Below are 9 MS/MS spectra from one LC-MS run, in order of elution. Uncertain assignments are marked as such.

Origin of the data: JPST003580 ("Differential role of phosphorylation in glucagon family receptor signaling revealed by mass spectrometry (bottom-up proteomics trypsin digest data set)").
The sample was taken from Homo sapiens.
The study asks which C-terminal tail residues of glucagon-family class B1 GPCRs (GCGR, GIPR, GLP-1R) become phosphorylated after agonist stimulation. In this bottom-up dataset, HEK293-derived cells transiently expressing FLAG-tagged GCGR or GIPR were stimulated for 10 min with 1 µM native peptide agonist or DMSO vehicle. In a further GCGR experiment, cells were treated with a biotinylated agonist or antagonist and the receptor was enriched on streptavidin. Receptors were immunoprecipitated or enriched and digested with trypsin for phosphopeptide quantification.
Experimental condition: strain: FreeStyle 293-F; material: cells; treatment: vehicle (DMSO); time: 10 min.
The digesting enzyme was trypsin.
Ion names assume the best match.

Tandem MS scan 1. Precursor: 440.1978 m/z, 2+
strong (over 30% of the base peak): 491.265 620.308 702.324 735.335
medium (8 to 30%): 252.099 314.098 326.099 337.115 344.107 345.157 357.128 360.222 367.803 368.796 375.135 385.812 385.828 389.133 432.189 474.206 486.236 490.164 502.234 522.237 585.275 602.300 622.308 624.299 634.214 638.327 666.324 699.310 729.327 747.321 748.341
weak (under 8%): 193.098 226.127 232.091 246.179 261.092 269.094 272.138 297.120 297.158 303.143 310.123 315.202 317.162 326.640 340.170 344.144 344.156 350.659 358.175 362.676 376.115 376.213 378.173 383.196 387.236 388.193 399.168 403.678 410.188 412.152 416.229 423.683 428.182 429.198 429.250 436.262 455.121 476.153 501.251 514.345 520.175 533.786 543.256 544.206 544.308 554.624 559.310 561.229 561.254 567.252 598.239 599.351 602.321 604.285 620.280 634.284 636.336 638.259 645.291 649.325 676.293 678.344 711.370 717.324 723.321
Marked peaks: 232.091 is a2, 246.179 is y2, 345.157 is int. MNV, 360.222 is y3, 375.135 is int. EMN, 376.115 is int. DEM, 389.133 is b3, 490.164 is int. DEMN, 491.265 is y4, 520.175 is b4, 602.300 is y5-H2O, 620.308 is y5, 634.214 is b5, 717.324 is y6-H2O, 735.335 is y6
Peptide: (cam)-SDEMNVK
Estimated confidence: probable, 90%
PTMs: carbamidomethylation on the N-terminus
Mass error: +0.8 ppm
Species: Homo sapiens

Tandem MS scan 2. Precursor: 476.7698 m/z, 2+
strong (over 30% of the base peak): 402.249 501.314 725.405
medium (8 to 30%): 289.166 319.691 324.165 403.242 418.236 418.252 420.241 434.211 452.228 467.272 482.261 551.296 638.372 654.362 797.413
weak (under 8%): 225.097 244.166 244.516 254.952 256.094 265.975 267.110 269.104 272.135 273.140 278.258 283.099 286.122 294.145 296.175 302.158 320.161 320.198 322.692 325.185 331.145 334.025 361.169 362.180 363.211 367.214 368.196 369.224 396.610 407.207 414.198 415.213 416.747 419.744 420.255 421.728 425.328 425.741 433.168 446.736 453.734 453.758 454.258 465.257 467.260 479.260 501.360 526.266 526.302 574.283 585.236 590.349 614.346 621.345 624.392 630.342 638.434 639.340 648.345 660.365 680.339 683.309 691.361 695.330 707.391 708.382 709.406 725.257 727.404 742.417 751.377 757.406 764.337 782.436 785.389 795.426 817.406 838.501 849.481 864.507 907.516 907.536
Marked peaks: -
Peptide: no confident match

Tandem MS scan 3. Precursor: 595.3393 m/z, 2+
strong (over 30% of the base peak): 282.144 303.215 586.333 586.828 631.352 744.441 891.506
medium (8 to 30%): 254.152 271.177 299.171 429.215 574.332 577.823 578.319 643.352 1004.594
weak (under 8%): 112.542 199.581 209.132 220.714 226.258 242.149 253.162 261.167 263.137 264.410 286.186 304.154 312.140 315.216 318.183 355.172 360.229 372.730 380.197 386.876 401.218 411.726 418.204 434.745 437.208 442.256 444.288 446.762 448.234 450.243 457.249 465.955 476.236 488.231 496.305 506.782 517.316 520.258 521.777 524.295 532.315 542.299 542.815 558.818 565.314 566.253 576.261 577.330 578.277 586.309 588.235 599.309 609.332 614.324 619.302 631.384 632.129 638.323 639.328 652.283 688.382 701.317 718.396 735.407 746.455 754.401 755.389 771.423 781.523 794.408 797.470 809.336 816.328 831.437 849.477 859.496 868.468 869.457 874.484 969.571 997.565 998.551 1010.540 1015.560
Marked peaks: -
Peptide: not identified

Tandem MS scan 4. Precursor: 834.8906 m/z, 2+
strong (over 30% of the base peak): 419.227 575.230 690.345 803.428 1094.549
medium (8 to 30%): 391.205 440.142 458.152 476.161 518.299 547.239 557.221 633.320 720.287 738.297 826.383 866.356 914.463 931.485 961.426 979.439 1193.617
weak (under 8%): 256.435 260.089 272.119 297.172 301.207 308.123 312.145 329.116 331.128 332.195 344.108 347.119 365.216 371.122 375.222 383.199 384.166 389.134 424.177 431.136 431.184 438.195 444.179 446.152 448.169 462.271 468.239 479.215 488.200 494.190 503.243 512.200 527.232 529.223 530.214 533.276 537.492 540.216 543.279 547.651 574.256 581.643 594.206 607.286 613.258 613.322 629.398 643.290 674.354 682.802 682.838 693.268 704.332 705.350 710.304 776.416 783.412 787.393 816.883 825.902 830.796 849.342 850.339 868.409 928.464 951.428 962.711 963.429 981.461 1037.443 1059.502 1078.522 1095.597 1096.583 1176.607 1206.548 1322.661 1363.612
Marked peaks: -
Peptide: no peptide assigned

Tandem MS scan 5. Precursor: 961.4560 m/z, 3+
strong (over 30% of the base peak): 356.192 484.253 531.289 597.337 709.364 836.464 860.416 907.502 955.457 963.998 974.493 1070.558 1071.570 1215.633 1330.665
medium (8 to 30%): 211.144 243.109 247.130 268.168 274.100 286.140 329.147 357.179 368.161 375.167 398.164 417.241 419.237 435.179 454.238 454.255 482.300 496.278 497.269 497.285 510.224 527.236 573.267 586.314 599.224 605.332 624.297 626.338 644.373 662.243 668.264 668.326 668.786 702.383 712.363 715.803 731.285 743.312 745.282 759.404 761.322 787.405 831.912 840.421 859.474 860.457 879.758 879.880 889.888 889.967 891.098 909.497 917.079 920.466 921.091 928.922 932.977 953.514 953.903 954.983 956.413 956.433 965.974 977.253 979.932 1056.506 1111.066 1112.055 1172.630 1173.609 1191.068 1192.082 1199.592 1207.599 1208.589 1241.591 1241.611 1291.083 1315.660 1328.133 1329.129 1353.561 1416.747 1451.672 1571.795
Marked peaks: 286.140 is b3, 454.255 is y8 2+, 586.314 is y10 2+, 626.338 is y5, 662.243 is b6, 836.464 is y7, 907.502 is y8, 955.457 is parent-H2O 3+, 1070.558 is y9, 1071.570 is y9 13C, 1111.066 is y20 2+, 1191.068 is y21 2+, 1241.591 is y22 2+, 1241.611 is y11-NH3, 1315.660 is y12, 1353.561 is b12
Peptide: VEGDTC(cam)SLNEFTITGSTYAPIGEVH(cam)K
Estimated confidence: outside chance, 30%
Not ruled out: VEGDTC(cam)SLNEFTITGSTYAPIGE(cam)VHK (outside chance, 10%); anything else (uncertain, 60%)
The site of the modification is ambiguous.

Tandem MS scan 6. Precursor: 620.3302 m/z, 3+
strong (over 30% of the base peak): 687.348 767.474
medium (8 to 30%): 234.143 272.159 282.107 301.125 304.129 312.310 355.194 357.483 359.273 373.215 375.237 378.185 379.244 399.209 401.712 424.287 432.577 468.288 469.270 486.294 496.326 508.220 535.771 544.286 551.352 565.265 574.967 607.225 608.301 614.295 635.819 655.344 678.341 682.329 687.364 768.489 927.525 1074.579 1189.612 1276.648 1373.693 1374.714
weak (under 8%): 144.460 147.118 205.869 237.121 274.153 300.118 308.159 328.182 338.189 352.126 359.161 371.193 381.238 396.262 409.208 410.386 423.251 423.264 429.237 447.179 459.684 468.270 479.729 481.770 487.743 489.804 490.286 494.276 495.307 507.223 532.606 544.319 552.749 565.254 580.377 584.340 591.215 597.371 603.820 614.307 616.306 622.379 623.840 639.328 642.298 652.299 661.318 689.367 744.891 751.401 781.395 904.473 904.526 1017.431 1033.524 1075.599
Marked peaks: 272.159 is b2, 282.107 is int. PSD-H2O, 300.118 is int. PSD, 355.194 is b3-H2O, 373.215 is b3, 375.237 is y7-H2O 2+, 468.288 is b4-H2O, 486.294 is b4, 496.326 is y4, 597.371 is y5, 678.341 is y12-H2O 2+, 687.348 is y12 2+, 767.474 is y7, 927.525 is y8, 1074.579 is y9, 1189.612 is y10, 1276.648 is y11, 1373.693 is y12
Peptide: (cam)-LTTLPSDFC(cam)GLTHLVK
Estimated confidence: favoured, 65%
Not ruled out: anything else (outside chance, 35%)

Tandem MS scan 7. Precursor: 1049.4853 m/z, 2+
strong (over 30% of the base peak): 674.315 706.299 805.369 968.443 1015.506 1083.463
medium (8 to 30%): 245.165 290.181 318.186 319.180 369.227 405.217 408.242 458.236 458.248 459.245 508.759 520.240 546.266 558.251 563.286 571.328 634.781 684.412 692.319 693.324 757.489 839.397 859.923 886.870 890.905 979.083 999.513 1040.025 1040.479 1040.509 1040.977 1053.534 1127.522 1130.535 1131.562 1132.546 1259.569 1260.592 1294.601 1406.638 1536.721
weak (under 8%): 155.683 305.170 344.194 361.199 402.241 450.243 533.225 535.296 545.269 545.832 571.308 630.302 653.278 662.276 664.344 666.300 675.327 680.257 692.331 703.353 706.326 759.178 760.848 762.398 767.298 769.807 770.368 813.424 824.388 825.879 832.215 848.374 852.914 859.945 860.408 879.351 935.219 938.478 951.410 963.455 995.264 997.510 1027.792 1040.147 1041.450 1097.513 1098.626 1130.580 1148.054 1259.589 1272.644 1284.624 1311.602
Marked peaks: 290.181 is a2, 318.186 is b2, 405.217 is b3, 458.236 is b4-H2O, 520.240 is y4, 545.269 is b5-H2O, 563.286 is b5, 630.302 is y11 2+, 674.315 is b6-H2O, 692.319 is b6, 706.299 is y6, 805.369 is y7, 839.397 is b7, 890.905 is y16 2+, 968.443 is b8, 997.510 is y9-H2O, 1015.506 is y9, 1040.479 is parent-H2O 2+, 1040.977 is parent-NH3 2+, 1083.463 is b9, 1130.535 is y10, 1259.569 is y11, 1406.638 is y12
Peptide: (cam)-LFSASEFEDPLVGEDTER
Estimated confidence: favoured, 70%
Not ruled out: anything else (outside chance, 30%)

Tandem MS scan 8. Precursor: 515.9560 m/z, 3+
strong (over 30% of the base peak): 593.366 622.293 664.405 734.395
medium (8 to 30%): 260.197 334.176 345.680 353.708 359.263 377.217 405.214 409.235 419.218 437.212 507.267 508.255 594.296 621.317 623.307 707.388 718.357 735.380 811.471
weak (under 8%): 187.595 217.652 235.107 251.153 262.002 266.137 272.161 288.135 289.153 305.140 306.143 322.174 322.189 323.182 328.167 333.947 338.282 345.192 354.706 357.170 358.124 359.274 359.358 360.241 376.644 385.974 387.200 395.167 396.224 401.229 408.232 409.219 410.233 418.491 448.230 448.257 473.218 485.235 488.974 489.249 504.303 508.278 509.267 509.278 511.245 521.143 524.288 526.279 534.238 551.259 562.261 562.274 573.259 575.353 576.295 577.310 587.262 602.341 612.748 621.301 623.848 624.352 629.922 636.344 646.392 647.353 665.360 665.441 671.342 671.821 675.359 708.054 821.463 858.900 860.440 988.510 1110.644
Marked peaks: 260.197 is y2, 272.161 is a3, 288.135 is int. FAS-H2O, 306.143 is int. FAS, 322.189 is int. AIH, 334.176 is int. SFV, 359.263 is y3, 405.214 is int. ASFV, 409.219 is a4, 437.212 is b4, 508.255 is b5, 575.353 is y5-H2O, 593.366 is y5, 594.296 is b11 2+, 622.293 is b6, 623.848 is y11 2+, 624.352 is y11 2+ 13C, 646.392 is y6-H2O, 664.405 is y6, 707.388 is y13-NH3 2+, 718.357 is b7-NH3, 735.380 is b7, 811.471 is y7
Peptide: N(deam)AIHANLFASFVLK
Estimated confidence: probable, 85%
Not ruled out: NAIHAN(deam)LFASFVLK (outside chance, 10%)
The site of the modification is ambiguous.
PTMs: deamidation on N1
Mass error: +7.1 ppm
Species: Homo sapiens

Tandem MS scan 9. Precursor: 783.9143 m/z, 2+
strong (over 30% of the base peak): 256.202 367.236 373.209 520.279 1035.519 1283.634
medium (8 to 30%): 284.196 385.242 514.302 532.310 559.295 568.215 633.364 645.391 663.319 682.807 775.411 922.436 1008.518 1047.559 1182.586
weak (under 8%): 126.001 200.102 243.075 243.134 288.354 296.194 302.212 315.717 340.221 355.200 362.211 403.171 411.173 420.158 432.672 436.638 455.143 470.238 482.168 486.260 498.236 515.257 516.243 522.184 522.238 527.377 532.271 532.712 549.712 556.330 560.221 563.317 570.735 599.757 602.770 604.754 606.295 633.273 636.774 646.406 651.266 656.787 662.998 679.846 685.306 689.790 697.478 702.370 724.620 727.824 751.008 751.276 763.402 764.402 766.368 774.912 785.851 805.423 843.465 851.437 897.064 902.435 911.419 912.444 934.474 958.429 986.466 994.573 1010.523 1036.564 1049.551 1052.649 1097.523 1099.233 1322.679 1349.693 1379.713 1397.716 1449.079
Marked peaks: 243.134 is int. EI, 256.202 is a2, 284.196 is b2, 355.200 is y3-H2O, 367.236 is b3-H2O, 373.209 is y3, 385.242 is b3, 514.302 is b4-H2O, 520.279 is y4, 522.238 is int. TFIC(cam), 532.310 is b4, 633.364 is y5, 645.391 is b5, 774.912 is parent-H2O 2+, 775.411 is parent-NH3 2+, 805.423 is b6, 922.436 is y7, 934.474 is b7, 1035.519 is y8, 1047.559 is b8, 1182.586 is y9, 1283.634 is y10, 1379.713 is y11-NH3
Peptide: (cam)-LITFIC(cam)EIFPEK
Estimated confidence: favoured, 70%
Not ruled out: anything else (outside chance, 30%)